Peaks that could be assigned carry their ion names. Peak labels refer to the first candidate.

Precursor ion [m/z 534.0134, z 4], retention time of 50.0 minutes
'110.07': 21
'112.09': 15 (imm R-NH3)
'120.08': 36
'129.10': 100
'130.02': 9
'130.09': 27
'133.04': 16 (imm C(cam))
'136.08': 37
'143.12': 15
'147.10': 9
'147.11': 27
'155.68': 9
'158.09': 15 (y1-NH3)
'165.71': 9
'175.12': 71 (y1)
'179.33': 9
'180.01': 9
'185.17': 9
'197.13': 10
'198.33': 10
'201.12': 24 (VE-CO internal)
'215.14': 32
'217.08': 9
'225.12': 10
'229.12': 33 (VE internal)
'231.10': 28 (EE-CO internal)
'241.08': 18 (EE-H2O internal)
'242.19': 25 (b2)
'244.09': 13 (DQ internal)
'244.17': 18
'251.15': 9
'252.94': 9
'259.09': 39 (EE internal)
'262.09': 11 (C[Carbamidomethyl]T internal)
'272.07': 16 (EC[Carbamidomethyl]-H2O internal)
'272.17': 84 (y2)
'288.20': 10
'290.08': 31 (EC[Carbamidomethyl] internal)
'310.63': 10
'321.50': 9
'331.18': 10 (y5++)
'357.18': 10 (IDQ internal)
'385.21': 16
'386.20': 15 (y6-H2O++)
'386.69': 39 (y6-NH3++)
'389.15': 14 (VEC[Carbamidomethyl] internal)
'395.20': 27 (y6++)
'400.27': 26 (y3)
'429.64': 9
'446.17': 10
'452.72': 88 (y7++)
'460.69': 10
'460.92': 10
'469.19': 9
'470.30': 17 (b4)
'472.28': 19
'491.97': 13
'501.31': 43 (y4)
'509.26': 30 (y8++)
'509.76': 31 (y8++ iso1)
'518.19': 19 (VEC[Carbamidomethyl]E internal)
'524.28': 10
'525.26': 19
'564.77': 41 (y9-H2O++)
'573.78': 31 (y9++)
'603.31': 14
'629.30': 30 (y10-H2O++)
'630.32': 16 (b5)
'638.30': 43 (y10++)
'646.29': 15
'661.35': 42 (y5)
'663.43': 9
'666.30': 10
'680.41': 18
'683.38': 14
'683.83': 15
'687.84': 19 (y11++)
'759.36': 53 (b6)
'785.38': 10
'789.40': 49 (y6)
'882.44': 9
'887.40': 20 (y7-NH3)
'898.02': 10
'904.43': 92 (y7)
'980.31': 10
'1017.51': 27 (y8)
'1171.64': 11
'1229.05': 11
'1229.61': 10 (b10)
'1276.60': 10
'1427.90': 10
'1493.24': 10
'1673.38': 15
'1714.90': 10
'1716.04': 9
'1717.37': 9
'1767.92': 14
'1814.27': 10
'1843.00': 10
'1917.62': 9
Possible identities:
  IKVEC[Carbamidomethyl]EVEEIDQC[Carbamidomethyl]TKPR 99%
Monoisotopic mass: 2132.0242 Da; Mass error: +0.1 ppm; Protein match: WAP four-disulfide core domain protein 6 (WFDC6, Q9BQY6); Organism: Homo sapiens; Neutral mass: 2132.024 Da

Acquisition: Origin (species): Homo sapiens. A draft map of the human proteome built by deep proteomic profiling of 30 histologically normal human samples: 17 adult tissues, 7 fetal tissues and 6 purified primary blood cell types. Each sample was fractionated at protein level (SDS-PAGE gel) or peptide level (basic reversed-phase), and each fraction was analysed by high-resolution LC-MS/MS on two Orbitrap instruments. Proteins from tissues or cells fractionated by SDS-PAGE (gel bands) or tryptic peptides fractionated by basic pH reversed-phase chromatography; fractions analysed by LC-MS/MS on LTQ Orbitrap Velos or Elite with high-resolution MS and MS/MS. Sample details: clinical group: histologically normal; time: adult; material: ovary; extract: SDS-PAGE gel protein fractionation; method: gel fractionation, LTQ Orbitrap Elite; fraction: 23. Digestion protease: trypsin. Which fragmentation method? HCD.